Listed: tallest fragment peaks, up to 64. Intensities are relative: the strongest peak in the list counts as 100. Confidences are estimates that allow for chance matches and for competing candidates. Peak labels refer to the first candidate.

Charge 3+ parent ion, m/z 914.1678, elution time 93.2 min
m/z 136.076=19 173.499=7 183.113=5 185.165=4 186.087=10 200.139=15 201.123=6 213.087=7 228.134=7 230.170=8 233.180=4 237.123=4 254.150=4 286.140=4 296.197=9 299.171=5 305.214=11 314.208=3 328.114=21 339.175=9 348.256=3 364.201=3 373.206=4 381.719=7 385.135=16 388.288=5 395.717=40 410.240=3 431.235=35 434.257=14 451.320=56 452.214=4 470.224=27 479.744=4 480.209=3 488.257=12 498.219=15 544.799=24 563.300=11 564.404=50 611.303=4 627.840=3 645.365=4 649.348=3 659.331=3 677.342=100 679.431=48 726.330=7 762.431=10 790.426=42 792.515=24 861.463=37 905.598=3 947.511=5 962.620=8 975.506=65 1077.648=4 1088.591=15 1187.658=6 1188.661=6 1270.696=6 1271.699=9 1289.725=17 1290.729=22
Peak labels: 451.320 [y1 +K(tmtpro)]; 564.404 [y2 +L]; 679.431 [y3 +D]; 792.515 [y4 +I]; 905.598 [y5 +L]; 962.620 [y6 +G]; 1077.648 [y7 +D]; 1289.725 [y9 +PD]; 645.365 [y9(2+)]; 434.257 [b1 +(tmtpro)-E]; 563.300 [b2 +E]; 677.342 [b3 +N]; 790.426 [b4 +I]; 861.463 [b5 +A]; 975.506 [b6 +N]; 1088.591 [b7 +I]; 1187.658 [b8 +V]; 659.331 [b3-H2O]; 1270.696 [b9-H2O]; 649.348 [a3]; 762.431 [a4]; 947.511 [a6]; 183.113 [VT-H2O internal]; 186.087 [AN internal]; 200.139 [NI-CO internal]; 201.123 [VT internal]; 213.087 [PD internal]; 228.134 [NI internal]; 286.140 [DGL internal]; 296.197 [IVT-H2O internal]; 299.171 [NIA internal]; 314.208 [IVT internal]; 328.114 [PDD internal]; 385.135 [PDDG internal]; 498.219 [PDDGL internal]; 611.303 [PDDGLI internal]; 136.076 [immonium Y]; 305.214 [intact tag]; 1188.661 [b8+i]; 1271.699 [b9-H2O+i]; 1290.729 [y9+i]
First choice: (tmtpro)-EENIANIVTYPDDGLIDLK(tmtpro)
Probability correct: 0.99
Modified residues: a TMTpro tag on the N-terminus and a TMTpro tag on K19 | Formula: C110[13C]14H200N24[15N]4O40 | Precursor mass error: -0.4 ppm | Share of listed intensity explained: 76% | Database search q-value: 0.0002

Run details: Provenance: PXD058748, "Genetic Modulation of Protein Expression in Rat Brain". The sample was obtained from Rattus norvegicus. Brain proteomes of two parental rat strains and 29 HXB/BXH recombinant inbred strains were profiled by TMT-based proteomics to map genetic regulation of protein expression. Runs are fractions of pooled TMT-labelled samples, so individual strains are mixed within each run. Conditions of this sample: material: whole brain. Proteins were digested with trypsin. The peptide ions were fragmented by HCD; the mass spectrometer was Orbitrap Fusion.